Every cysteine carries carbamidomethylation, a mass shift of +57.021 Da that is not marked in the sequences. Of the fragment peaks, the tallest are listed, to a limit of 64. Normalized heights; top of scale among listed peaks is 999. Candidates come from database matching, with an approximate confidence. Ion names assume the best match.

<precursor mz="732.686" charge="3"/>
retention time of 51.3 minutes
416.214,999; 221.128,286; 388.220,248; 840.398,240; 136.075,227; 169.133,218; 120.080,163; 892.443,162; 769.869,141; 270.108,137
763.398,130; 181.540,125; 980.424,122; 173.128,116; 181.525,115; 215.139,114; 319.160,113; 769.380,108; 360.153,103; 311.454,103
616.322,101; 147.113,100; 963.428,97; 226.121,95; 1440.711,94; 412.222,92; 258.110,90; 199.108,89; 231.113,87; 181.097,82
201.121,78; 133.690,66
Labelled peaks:
mz,ion
147.113,y1 +K
319.160,y3 +GS[+27.9949]
416.214,y4 +P
616.322,y6 +TV
763.398,y7 +F
892.443,y8 +E
215.139,b2 +IT
980.424,b10
258.110,int(QE)
270.108,int(PGS[+27.9949])
412.222,int(SPVQ)
120.080,F immonium
136.075,Y immonium
Leading candidate: ITYGETGGNSPVQEFTVPGS[+27.9949]K, low

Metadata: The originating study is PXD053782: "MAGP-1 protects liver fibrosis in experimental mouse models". Taxon: Mus musculus. The protease here was trypsin. Setup: LTQ Orbitrap Elite, HCD.